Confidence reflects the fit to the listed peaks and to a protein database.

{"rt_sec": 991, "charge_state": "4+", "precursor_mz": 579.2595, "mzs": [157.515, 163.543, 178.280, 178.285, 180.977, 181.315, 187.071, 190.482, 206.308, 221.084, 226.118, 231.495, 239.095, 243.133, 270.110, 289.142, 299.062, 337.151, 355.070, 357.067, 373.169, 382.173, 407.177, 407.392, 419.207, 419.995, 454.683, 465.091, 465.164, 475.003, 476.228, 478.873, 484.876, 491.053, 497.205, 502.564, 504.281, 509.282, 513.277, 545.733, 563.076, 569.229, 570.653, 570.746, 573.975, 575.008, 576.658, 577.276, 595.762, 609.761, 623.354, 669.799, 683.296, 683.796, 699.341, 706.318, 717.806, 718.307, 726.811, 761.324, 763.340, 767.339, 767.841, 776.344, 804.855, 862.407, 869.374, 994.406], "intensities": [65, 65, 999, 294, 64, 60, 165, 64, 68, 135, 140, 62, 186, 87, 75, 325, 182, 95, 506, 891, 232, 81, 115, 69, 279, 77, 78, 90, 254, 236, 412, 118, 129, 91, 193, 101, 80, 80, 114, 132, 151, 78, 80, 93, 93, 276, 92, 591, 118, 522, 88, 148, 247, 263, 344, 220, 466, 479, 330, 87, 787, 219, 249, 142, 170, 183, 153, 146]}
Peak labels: y3 +PM[+15.9949]R = 419.207, y4 +G = 476.228, y5 +T = 577.276, y5^2 = 289.142, y6 +E = 706.318, y7 +G = 763.340, y7^2 = 382.173, y8 +V = 862.407, b4 = 569.229, b7^2 +YNF = 497.205, b8^2 +P = 545.733, b9^2 +Q = 609.761, b10^2 +F = 683.296, b11^2 +S = 726.811, b11^3 = 484.876, b12^2 +V = 776.344, b13^2 +G = 804.855, b14^2 +E = 869.374, y5-64 = 513.277, y7-64 = 699.341, y7-18^2 = 373.169, b11-18^2 = 717.806, b12-18^2 = 767.339, precursor-17^4 = 575.008, int(GE) = 187.071, int(PQ) = 226.118, b10^2 13C = 683.796, b11-18^2 13C = 718.307, b12-18^2 13C = 767.841
Assignment: FM[+15.9949]HHYNFPQFSVGETGPM[+15.9949]R - 99%
Chemical formula: C104H144N28O29S2 | Error: -0.3 ppm | Explained intensity: 55% | Backbone bonds with an ion: 11 of 18 | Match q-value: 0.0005 | Source protein: Polyribonucleotide nucleotidyltransferase (pnp, P50849) | Residues: 377-395 | Neutral mass: 2313.009 Da | Order not fixed by the main ion series: F1-H4, Y5-F7, P17-R19

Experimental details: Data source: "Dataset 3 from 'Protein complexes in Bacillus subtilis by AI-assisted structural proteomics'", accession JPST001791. Sample from Bacillus subtilis subsp. subtilis str. 168. Experimental condition: strain: 168; material: cells, soluble proteome; treatment: in-cell crosslinking with DSSO; extract: crosslinked peptides enriched by cation exchange and size exclusion chromatography. The protein sample was treated with trypsin for digestion. Source instrument: Orbitrap Fusion Lumos.